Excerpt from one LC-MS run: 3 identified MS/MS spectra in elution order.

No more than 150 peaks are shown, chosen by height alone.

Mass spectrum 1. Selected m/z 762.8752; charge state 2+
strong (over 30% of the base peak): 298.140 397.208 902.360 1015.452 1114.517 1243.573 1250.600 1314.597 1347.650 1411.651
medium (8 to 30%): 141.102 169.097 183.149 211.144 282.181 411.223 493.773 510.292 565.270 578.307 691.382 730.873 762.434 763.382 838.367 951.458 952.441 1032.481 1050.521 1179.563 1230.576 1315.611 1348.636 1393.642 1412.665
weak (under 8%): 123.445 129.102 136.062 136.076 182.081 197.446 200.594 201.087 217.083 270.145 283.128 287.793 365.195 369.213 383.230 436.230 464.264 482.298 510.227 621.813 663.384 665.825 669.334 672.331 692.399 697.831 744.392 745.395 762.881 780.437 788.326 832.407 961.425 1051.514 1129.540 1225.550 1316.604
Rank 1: IPAEVINRSM[+15.9949]DTY
Chance of being right: 0.99
Precursor mass error: +4.5 ppm
Matched intensity: 72%
Bonds covered: 9 of 12
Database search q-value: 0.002
Identified fragments:
136.076: imm(Y)
141.102: int PA-28
169.097: int PA
182.081: y_1
183.149: a_2
201.087: int AE
211.144: b_2
217.083: int DT
282.181: b_3
283.128: y_2
298.140: int PAE
383.230: a_4
397.208: int PAEV
411.223: b_4
482.298: a_5
510.292: b_5
621.813: b_11(2+)
672.331: b_12(2+)
730.873: parent-64(2+)
788.326: y_6
838.367: y_7-64
902.360: y_7
951.458: y_8-64
1015.452: y_8
1050.521: y_9-64
1114.517: y_9
1179.563: y_10-64
1225.550: y_10-18
1250.600: y_11-64
1314.597: y_11
1315.611: y_11 M+1
1316.604: y_11 M+2
1347.650: y_12-64
1393.642: y_12-18
1411.651: y_12
1412.665: y_12 M+1

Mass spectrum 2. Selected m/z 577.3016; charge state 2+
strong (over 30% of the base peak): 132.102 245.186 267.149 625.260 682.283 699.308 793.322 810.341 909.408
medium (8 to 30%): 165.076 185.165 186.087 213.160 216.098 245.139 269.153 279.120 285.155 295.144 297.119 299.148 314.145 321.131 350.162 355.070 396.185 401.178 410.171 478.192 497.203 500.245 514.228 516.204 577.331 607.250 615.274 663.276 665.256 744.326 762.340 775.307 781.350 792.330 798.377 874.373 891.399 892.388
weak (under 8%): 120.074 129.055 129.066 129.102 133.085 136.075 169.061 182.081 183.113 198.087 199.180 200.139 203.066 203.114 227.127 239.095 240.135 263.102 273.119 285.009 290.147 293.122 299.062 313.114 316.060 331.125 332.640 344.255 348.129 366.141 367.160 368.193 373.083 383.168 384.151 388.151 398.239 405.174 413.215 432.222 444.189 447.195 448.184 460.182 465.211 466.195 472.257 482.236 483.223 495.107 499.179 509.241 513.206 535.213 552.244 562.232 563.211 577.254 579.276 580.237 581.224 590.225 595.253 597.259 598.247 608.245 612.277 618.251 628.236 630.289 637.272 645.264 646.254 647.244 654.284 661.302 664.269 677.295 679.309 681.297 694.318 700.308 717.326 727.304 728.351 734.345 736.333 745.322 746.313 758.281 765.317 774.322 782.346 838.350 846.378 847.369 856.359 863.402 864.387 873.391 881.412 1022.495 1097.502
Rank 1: FFDSQGQVLL
Chance of being right: 0.99
Precursor mass error: +6.2 ppm
Matched intensity: 51%
Bonds covered: 8 of 9
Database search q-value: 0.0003
Identified fragments:
132.102: y_1
185.165: int VL-28
186.087: int QG
198.087: int SQ-18
203.066: int DS
213.160: int VL
216.098: int SQ
245.186: y_2
263.102: int FD
267.149: a_2
273.119: int SQG
285.155: int GQV
295.144: b_2
313.114: int DSQ-18
314.145: int QGQ
331.125: int DSQ
344.255: y_3
398.239: int GQVL
401.178: int SQGQ
410.171: b_3
413.215: int QGQV
478.192: int FDSQ
497.203: b_4
607.250: b_5-18
625.260: b_5
654.284: a_6
664.269: b_6-18
665.256: b_6-17
682.283: b_6
782.346: a_7
792.330: b_7-18
810.341: b_7
881.412: a_8
891.399: b_8-18
892.388: b_8-17
909.408: b_8
1022.495: b_9

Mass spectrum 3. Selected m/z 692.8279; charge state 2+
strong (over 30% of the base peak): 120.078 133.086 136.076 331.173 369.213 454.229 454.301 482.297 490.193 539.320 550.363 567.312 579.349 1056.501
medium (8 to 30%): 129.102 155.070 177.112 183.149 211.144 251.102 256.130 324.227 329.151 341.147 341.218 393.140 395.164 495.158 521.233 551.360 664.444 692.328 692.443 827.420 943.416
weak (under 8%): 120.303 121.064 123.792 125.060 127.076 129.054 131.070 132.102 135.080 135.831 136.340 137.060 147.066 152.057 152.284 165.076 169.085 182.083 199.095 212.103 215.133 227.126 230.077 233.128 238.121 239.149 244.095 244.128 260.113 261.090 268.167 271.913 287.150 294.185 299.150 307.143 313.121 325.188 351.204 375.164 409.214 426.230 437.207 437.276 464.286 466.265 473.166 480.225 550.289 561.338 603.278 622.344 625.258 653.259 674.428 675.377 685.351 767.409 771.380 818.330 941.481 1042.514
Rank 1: IPNELPYNDYF
Chance of being right: 0.99
Precursor mass error: +4.7 ppm
Matched intensity: 41%
Bonds covered: 7 of 10
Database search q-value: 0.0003
Identified fragments:
120.078: imm(F)
136.076: imm(Y)
183.149: a_2
211.144: b_2
325.188: b_3
329.151: y_2
341.147: int PNE
375.164: int PYN
393.140: int YND
437.207: b_4-17
454.229: b_4
490.193: int PYND
539.320: a_5
550.289: b_5-17
567.312: b_5
653.259: int PYNDY
818.330: y_6
827.420: b_7
941.481: b_8
1056.501: b_9

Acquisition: organism=Homo sapiens. Recorded for this sample: strain: C1R.B*35:01; material: B-lymphoblastoid cells; genotype: transfected with HLA-B*35:01; treatment: uninfected; extract: HLA class I peptides immunopurified with W6/32 antibody; fraction: pool 8. Enzyme: none (no digestion step). Instrument = Q Exactive.